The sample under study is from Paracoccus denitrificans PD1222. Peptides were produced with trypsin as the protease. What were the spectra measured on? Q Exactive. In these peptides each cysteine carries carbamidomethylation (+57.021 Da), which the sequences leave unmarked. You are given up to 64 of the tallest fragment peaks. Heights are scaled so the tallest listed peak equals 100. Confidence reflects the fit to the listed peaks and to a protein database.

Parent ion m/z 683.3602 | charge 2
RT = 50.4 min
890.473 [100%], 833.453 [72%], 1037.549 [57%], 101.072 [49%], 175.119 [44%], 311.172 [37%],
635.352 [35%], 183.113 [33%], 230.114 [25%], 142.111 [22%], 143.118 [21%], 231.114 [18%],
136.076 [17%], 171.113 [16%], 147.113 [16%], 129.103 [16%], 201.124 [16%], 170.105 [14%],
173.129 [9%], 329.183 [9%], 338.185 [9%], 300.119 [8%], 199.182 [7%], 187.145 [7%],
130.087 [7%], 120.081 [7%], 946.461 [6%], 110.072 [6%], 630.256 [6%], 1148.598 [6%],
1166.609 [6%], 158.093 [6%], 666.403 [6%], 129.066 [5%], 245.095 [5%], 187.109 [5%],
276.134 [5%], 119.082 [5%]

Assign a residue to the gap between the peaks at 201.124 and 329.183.
That is a gap of 128.059, so it matches glutamine (Q) (residue mass 128.059).

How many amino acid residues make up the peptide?
It contains 12 residues.

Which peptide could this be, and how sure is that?
VTQFGPTPTVYR
Conf.: very high

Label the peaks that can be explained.
immonium Q: 101.07
immonium F: 120.08
immonium Y: 136.08
y1-NH3: 158.09
a2: 173.13
y1: 175.12
b2-H2O: 183.11
b2: 201.12
int(TQ): 230.11
int(QF): 276.13
b3-H2O: 311.17
b3: 329.18
y2: 338.19
y5: 635.35
y7: 833.45
y8: 890.47
y9: 1037.55

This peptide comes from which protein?
Carbohydrate ABC transporter ATP-binding protein, CUT1 family (Pden_4392, A1BAB2), residues 210 to 221.

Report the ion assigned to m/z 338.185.
The signal at m/z 338.185 corresponds to y2, namely the last 2 residues (YR), charge 1+.